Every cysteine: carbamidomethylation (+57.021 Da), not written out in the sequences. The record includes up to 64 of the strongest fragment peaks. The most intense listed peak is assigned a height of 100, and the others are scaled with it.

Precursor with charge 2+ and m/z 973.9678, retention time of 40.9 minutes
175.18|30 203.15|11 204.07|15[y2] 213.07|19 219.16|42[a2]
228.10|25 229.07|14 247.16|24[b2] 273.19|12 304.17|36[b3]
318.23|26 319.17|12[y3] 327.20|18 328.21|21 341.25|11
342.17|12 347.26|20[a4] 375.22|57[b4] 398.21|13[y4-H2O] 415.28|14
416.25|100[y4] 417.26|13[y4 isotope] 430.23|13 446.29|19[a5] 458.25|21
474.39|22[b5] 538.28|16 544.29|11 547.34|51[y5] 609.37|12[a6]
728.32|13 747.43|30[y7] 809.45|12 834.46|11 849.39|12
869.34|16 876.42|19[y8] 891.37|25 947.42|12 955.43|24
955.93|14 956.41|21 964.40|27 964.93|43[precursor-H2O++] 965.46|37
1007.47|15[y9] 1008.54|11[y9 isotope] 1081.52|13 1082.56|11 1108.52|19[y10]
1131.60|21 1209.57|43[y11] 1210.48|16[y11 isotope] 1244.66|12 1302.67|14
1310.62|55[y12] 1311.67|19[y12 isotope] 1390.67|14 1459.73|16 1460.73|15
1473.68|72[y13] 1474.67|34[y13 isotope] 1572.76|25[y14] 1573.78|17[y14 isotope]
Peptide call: FVGAVYTTTMESIMPDGK - 99%
Molecular formula: C86H135N19O28S2; Share of listed intensity explained: 58%; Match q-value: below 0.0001; From protein: Proline--tRNA ligase (proS, A9A3C5); Protein positions: 208-225; Measured neutral mass: 1945.921 Da

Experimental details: The sample was taken from Nitrosopumilus maritimus SCM1. Sample details: strain: SCM1; material: whole cells; medium: trace metal clean medium with 1 mM ammonia. The protein sample was treated with trypsin for digestion. Acquired on Orbitrap Fusion. Fragment tolerance: 0.5 m/z.